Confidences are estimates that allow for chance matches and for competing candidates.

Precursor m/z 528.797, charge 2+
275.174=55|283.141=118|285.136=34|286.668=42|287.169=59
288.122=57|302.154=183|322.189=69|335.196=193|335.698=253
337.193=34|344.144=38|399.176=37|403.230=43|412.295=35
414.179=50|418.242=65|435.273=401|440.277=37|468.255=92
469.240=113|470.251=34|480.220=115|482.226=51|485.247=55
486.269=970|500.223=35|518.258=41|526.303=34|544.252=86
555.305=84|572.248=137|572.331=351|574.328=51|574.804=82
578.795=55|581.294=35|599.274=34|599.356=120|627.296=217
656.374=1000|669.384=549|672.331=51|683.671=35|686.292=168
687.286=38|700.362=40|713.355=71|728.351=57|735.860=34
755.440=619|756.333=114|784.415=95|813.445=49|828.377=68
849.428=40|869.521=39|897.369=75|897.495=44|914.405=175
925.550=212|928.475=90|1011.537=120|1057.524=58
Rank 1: MGIVGLPNAGK
Assignment confidence: firm
Mods: none; Formula: C46H81N13O13S; Theoretical neutral mass: 1055.5798 Da; Cleavages seen: 6 of 10; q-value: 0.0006
Ions assigned: y3 275.17 | internal PNA 283.14 | b3 302.15 | y5-NH3 469.24 | y5 486.27 | y6 599.36 | y7 656.37 | y8 755.44 | y10 925.55
Looks chimeric with: SAEFHNIDPHLFR, 3+, precursor 528.26. Ions: b3 288.12 | y2 322.19 | y3 435.27 | b5 572.25 | y4 572.33 | y5 669.38 | b6 686.29 | y6 784.42 | y7 897.50 | b8 914.41 | y8 1011.54

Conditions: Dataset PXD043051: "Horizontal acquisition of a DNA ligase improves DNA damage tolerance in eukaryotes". Organism of origin: Adineta vaga. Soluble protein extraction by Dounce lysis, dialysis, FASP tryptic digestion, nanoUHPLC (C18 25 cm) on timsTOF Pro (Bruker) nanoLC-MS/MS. Experimental condition: material: whole animal soluble protein extract. Proteolysis was carried out with trypsin. Note that the instrument was timsTOF Pro.